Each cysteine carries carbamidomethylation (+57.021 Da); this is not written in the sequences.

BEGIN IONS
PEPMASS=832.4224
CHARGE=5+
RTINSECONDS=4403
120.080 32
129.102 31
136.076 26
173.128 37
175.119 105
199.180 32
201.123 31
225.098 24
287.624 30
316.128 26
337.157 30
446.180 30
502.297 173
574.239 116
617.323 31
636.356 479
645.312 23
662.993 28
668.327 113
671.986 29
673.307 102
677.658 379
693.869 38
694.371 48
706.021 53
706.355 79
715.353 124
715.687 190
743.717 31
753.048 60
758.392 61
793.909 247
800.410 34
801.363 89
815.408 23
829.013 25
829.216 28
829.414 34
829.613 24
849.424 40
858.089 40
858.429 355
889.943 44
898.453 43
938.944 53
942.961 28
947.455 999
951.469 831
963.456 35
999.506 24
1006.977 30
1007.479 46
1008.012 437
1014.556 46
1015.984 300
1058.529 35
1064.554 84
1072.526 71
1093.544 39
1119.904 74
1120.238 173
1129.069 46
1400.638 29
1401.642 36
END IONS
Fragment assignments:
175.12  y1 +R
502.30  y4 +VVE
617.32  y5 +D
1014.56  y9
636.36  y11^2 +TR
693.87  y12^2 +D
758.39  y13^2 +E
793.91  y14^2 +A
858.43  y15^2 +E
951.47  y16^2 +W
1008.01  y17^2 +I
1064.55  y18^2 +L
1119.90  y28^3
446.18  b3 +RCE
574.24  b4 +Q
287.62  b4^2
673.31  b5 +V
337.16  b5^2
801.36  b6 +Q
889.94  b14^2
947.46  b15^2 +D
1015.98  b16^2 +H
677.66  b16^3
1072.53  b17^2 +L
715.35  b17^3
1129.07  b18^2 +I
753.05  b18^3
858.09  b20^3 +WE
849.42  y15-H2O^2
942.96  y16-NH3^2
999.51  y17-NH3^2
938.94  b15-NH3^2
1006.98  b16-H2O^2
1007.48  b16-NH3^2
645.31  a5
829.01  p-NH3^5
316.13  int WE
120.08  immonium F
136.08  immonium Y
694.37  y12^2 M+1
715.69  b17^3 M+1
829.22  p-NH3^5 M+1
829.41  p-NH3^5 M+2
829.61  p-NH3^5 M+3
1120.24  y28^3 M+1
Call: RCEQVQPGYFRPFLDHLIWEAEDTRGQVLDVVER
Match confidence: secure
PTMs: only the fixed ones
Formula: C185H281N53O55S
Calculated mass: 4157.0541 Da
Backbone bonds with an ion: 18 of 33
Protein: Laminin subunit beta-2 (LAMB2, P55268)
Protein positions: 551-584
Residues whose order the peaks leave open: R1-E3, P7-L14, T24-R25, G26-L29, V31-E33

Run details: Source species: Homo sapiens. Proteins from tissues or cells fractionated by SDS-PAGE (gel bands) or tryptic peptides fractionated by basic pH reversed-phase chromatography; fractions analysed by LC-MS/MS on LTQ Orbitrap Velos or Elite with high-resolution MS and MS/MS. Experimental condition: clinical group: histologically normal; time: fetal; material: heart; extract: basic reversed-phase peptide fractionation; method: basic reversed-phase fractionation, LTQ Orbitrap Elite; fraction: 19. The proteins had been digested by trypsin. Fragmentation type: HCD.